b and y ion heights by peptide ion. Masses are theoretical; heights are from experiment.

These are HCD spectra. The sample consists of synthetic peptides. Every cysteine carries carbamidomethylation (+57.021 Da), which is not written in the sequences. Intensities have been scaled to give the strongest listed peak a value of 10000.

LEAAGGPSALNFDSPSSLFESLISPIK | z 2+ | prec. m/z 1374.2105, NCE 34
147.113|1906 y1
243.134|2262 b2
260.197|967 y2
314.171|2739 b3
357.250|5737 y3
385.208|1182 b4
444.282|10000 y4
499.251|1235 b6
557.366|2917 y5
670.450|1733 y6
683.336|1282 b8
754.373|1940 b9
757.482|3066 y7
867.457|681 b10
886.524|1564 y8
1033.593|1962 y9
1146.677|916 y10
1233.709|1078 y11
1320.741|1299 y12
1417.794|6367 y13
1504.826|3796 y14
1619.853|3894 y15
1766.921|2136 y16
1880.964|1674 y17
1994.048|728 y18

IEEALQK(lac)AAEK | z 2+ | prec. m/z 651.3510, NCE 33
147.113|10000 y1
243.134|3428 b2
372.177|858 b3
418.230|1674 y4
618.346|1638 y5
746.404|2047 y6
859.488|2866 y7
884.472|2004 b7
930.525|1954 y8
1059.568|3213 y9
1188.611|1503 y10

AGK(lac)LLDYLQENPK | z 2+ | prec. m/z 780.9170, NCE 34
129.066|277 b2
147.113|740 y1
244.166|1566 y2
329.182|10000 b3
358.208|1383 y3
442.266|1310 b4
487.251|1479 y4
555.350|209 b5
615.310|1285 y5
728.394|1630 y6
833.440|153 b7
891.457|2156 y7
1006.484|4399 y8
1119.568|5190 y9
1232.652|2534 y10

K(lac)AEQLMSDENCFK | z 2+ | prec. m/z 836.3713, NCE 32
147.113|3110 y1
272.160|10000 b2
294.181|319 y2
401.203|4951 b3
488.226|425 b8++
515.702|379 y8++
529.262|1334 b4
642.346|129 b5
773.386|177 b6
860.418|256 b7

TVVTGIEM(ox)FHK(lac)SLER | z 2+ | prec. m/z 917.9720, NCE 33
175.119|2290 y1
201.123|10000 b2
300.192|1962 b3
304.162|748 y2
401.239|630 b4
417.246|759 y3
458.261|2673 b5
494.764|163 y7++
504.278|3330 y4
568.282|385 y8++
571.345|459 b6
632.803|478 y9++
700.388|151 b7
704.394|3440 y5
717.856|1704 y11++
768.380|2942 y12++
817.914|2365 y13++
841.453|3904 y6
847.423|121 b8
867.448|232 y14++
988.521|3242 y7
1131.550|395 b10
1135.556|1509 y8
1264.599|3193 y9
1331.666|375 b11
1418.698|127 b12
1434.705|2418 y11
1535.752|2673 y12
1634.821|989 y13

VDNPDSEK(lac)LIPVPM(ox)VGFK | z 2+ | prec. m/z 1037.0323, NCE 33
147.113|1975 y1
215.103|1081 b2
329.146|1666 b3
351.203|2188 y3
450.271|2067 y4
694.359|10000 y6
890.480|7324 y8
1003.565|1120 y9
1070.500|1260 b9

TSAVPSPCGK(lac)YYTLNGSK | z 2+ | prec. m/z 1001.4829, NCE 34
147.113|768 y1
189.087|1539 b2
234.145|806 y2
260.124|10000 b3
291.166|1515 y3
359.193|1669 b4
405.209|2004 y4
518.293|1263 y5
619.341|2333 y6
782.404|3337 y7
945.468|4475 y8
1145.584|733 y9
1202.605|4358 y10

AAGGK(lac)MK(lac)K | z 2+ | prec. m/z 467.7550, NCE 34
143.081|5303 b2
147.113|2056 y1
200.103|274 b3
257.124|597 b4
347.229|398 y2
396.718|385 y6++
478.269|1031 y3
792.428|10000 y6

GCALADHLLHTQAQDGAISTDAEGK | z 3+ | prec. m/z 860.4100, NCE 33
147.113|4500 y1
167.092|1476 y3++
204.134|4443 y2
218.059|5278 b2
289.096|10000 b3
333.177|2063 y3
402.181|1105 b4
404.214|4114 y4
473.218|1094 b5
519.241|1560 y5
595.293|1285 b11++
620.289|2108 y6
659.322|3711 b12++
694.841|2498 b13++
707.321|8359 y7
816.383|2467 b15++
820.405|3281 y8
838.388|1781 b8
844.894|1400 b16++
880.413|3044 b17++
948.463|3984 y10
951.472|2834 b9
996.493|1169 y19++
1063.490|4414 y11
1088.508|2571 b21++
1088.531|2571 b10
1089.525|3196 y21++
1181.585|2483 y23++
1191.549|1268 y12
1262.586|3352 y13

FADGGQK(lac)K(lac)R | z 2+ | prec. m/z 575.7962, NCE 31
175.119|5967 y1
219.113|5005 b2
334.140|1689 b3
352.208|348 y4++
375.235|2173 y2
380.719|320 y5++
388.682|92 b7++
391.161|94 b4
409.230|1111 y6++
448.183|137 b5
466.743|1259 y7++
502.262|933 y8++
703.410|966 y4
760.431|1520 y5
817.453|6035 y6
932.480|10000 y7
976.473|323 b8
1003.517|3655 y8

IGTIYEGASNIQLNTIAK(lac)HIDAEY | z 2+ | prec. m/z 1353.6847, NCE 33
171.113|2754 b2
272.160|10000 b3
747.331|6880 y6
947.447|3867 y7
1006.484|2476 b10
1018.484|4351 y8
1346.659|2820 y11
1587.801|3279 y13
1700.885|2817 y14

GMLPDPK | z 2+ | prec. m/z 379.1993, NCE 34
147.113|1081 y1
189.069|1624 b2
228.626|31 y4++
244.166|10000 y2
302.153|53 b3
359.193|247 y3
456.245|1224 y4
569.329|654 y5

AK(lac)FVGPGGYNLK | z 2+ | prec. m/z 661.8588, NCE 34
147.113|3542 y1
260.197|436 y2
272.160|10000 b2
374.240|1154 y3
419.229|5645 b3
537.303|515 y4
594.325|724 y5
651.346|525 y6
748.399|4248 y7
805.420|8120 y8
904.489|3433 y9
1051.557|4619 y10

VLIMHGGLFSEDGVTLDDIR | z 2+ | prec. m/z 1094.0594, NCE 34
175.119|2256 y1
213.160|4500 b2
288.203|10000 y2
326.244|3083 b3
403.230|2312 y3
457.284|330 b4
518.257|469 y4
594.343|1127 b5
631.341|440 y5
651.365|648 b6
708.386|1113 b7
732.389|1131 y6
821.470|804 b8
831.457|157 y7
865.921|2169 y16++
888.479|5430 y8
931.441|503 y17++
968.539|515 b9
987.983|521 y18++
1003.505|1354 y9
1044.525|359 y19++
1055.571|223 b10
1132.548|714 y10
1184.613|159 b11
1219.580|2434 y11
1299.640|464 b12
1356.662|168 b13
1366.649|2551 y12
1455.730|307 b14
1479.733|467 y13
1536.754|1754 y14
1593.776|5371 y15
1730.834|1675 y16
1861.875|427 y17
1899.916|291 b18